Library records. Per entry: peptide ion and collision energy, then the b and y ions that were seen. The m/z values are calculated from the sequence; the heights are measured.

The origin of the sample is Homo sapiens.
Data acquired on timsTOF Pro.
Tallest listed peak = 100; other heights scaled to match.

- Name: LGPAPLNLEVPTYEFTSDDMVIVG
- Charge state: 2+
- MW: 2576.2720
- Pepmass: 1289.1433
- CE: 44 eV
Ion m/z,height [%],annotation
288.192,24,y3
436.255,24,b5
549.340,39,b6
663.382,65,b7
776.466,45,b8
905.509,32,b9
1004.578,100,b10
1083.503,39,y10
1202.678,24,b12
1365.741,32,b13
1494.784,11,b14
1573.709,44,y14
1641.852,50,b15
$$$$

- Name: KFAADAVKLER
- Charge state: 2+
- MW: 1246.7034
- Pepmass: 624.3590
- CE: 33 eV
Ion m/z,height [%],annotation
276.171,49,b2
304.162,72,y2
347.208,48,b3
417.246,70,y3
418.245,53,b4
533.272,46,b5
545.341,100,y4
604.309,65,b6
644.409,42,y5
715.446,33,y6
830.473,58,y7
831.472,13,b8
901.510,63,y8
944.556,13,b9
972.547,66,y9
1119.616,62,y10
$$$$

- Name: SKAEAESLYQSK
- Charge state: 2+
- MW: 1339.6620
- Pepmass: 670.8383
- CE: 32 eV
Ion m/z,height [%],annotation
216.134,7,b2
234.145,15,y2
287.171,34,b3
362.203,24,y3
416.214,27,b4
487.251,23,b5
525.267,56,y4
616.294,17,b6
638.351,21,y5
703.326,15,b7
725.383,34,y6
816.410,12,b8
854.425,46,y7
925.463,56,y8
979.473,9,b9
1054.505,46,y9
1107.532,21,b10
1125.542,100,y10
1194.564,9,b11
1253.637,3,y11
$$$$

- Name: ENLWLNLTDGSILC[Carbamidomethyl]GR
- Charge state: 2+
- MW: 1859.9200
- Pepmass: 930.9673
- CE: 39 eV
Ion m/z,height [%],annotation
232.140,35,y2
244.093,60,b2
357.177,49,b3
392.171,91,y3
505.255,32,y4
543.256,62,b4
618.339,19,y5
656.340,51,b5
705.371,17,y6
762.393,34,y7
770.383,63,b6
877.420,69,y8
883.467,36,b7
978.467,100,y9
984.515,7,b8
1091.551,42,y10
1205.594,50,y11
1243.595,27,b11
1318.678,47,y12
1356.679,11,b12
1469.763,44,b13
1504.758,16,y13
1629.794,15,b14
$$$$

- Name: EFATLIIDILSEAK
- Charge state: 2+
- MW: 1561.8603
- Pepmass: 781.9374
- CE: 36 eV
Ion m/z,height [%],annotation
277.118,59,b2
347.193,45,y3
348.155,33,b3
434.225,37,y4
449.203,64,b4
547.309,64,y5
562.287,59,b5
660.393,9,y6
675.371,31,b6
775.420,39,y7
788.455,14,b7
888.504,76,y8
903.482,7,b8
1001.588,100,y9
1114.672,47,y10
1129.650,7,b10
1215.719,41,y11
1216.682,9,b11
1286.757,39,y12
$$$$